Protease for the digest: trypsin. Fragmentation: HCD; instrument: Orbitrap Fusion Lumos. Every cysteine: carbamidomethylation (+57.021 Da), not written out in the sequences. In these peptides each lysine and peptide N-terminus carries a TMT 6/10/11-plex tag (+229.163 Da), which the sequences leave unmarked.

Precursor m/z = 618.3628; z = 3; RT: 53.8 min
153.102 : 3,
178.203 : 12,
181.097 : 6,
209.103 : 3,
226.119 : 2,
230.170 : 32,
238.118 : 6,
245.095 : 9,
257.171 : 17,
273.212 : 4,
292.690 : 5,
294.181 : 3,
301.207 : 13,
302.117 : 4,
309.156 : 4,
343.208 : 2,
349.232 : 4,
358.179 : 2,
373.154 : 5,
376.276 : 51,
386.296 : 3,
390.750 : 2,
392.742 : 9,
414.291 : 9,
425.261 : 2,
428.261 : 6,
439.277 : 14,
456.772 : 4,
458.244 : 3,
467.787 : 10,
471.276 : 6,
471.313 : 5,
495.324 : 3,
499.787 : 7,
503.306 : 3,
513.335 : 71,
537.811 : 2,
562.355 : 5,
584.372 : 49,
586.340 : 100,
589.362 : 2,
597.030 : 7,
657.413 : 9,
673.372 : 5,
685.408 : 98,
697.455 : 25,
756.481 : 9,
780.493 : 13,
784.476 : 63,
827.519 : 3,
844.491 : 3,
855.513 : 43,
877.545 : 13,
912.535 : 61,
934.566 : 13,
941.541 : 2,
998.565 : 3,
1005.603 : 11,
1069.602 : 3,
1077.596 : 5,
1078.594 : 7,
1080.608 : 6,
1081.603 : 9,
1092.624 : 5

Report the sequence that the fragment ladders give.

Precursor at m/z 618.3628 and 3+, hence neutral mass 1852.067 Da.

Start at 19.018 (water plus a proton) and follow the y series from the C-terminus:
y1 376.276: +357.258 = K(+229.16)
y2 513.335: +137.059 = H
y3 584.372: +71.037 = A
y4 697.455: +113.083 = L/I
y5 844.491: +147.036 = M(+15.99)
y6 941.541: +97.050 = P
y7 998.565: +57.024 = G
y8 1069.602: +71.037 = A
Mass difference, last y ion to MH+: 783.47 = an unread stretch

b ladder from the N-terminus, baseline proton = 1.007:
b1 301.207: +300.200 = A with the terminal +229.16
b2 414.291: +113.084 = L/I
b3 471.313: +57.022 = G
b4 586.340: +115.027 = D
b5 685.408: +99.068 = V
b6 784.476: +99.068 = V
b7 855.513: +71.037 = A
b8 912.535: +57.022 = G

The peptide in the match is AIGDVVAGPM(+15.99)LAHK, at 1852.065 Da by calculation. The masses do not tell L from I, so that choice is not read from the ladders.

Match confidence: firm
What each peak is:
376.276  y1
513.335  y2
257.171  y2^2
584.372  y3
292.690  y3^2
697.455  y4
349.232  y4^2
844.491  y5
941.541  y6
471.276  y6^2
998.565  y7
499.787  y7^2
1069.602  y8
301.207  b1
414.291  b2
471.313  b3
586.340  b4
685.408  b5
784.476  b6
855.513  b7
912.535  b8
495.324  y2-H2O
780.493  y5-CH4SO
877.545  y6-CH4SO
439.277  y6-CH4SO^2
934.566  y7-CH4SO
467.787  y7-CH4SO^2
1005.603  y8-CH4SO
1092.624  b10-CH4SO
273.212  a1
386.296  a2
657.413  a5
756.481  a6
827.519  a7
597.030  prec-CH4SO^3
209.103  AH internal
226.119  AGP internal
245.095  PM(+15.99) internal
302.117  GPM(+15.99) internal
358.179  PM(+15.99)L internal
373.154  AGPM(+15.99) internal
230.170  intact tag